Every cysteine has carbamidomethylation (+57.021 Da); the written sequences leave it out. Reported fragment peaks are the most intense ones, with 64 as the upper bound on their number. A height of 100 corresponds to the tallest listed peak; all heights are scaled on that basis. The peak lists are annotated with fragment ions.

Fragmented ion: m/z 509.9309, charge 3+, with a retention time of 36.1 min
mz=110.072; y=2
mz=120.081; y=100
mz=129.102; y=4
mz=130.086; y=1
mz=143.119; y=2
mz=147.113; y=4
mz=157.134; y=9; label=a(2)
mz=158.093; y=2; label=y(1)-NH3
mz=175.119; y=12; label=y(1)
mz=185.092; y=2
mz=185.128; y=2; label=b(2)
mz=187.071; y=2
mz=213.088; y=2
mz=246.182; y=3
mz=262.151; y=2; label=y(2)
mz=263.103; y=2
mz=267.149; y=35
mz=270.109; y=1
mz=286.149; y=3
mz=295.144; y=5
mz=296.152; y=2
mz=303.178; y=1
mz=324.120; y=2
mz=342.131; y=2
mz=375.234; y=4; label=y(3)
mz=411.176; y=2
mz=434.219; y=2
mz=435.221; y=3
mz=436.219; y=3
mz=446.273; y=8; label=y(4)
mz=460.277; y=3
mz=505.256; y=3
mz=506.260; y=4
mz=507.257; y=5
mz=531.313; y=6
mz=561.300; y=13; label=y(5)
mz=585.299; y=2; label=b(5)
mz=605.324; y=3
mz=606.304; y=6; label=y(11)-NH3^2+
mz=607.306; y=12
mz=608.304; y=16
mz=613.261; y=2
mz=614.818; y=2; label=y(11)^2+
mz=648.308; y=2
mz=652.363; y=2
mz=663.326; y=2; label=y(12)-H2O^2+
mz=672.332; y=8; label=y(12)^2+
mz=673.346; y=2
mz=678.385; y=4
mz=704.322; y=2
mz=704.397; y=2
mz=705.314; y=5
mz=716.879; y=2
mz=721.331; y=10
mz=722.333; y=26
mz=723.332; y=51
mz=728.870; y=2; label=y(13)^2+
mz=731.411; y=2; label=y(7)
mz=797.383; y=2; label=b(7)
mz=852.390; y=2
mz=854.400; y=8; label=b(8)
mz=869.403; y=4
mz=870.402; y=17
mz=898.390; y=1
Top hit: ALDREPDGLDALSR, 0.99
Elemental formula: C63H106N20O24; Error: +1.3 ppm; Explained intensity: 18%; Backbone bonds with an ion: 11 of 13; Protein match: Acyl-CoA dehydrogenase (Flavoprotein), adaptive response (Transcription activated by Ada) (aidB, Q0RSL7); Measured neutral mass: 1526.771 Da

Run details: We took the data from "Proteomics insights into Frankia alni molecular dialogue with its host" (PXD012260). The sample material stems from Frankia alni ACN14a. Sample details: strain: ACN14a. Cleavage enzyme: trypsin. Measured on Q Exactive.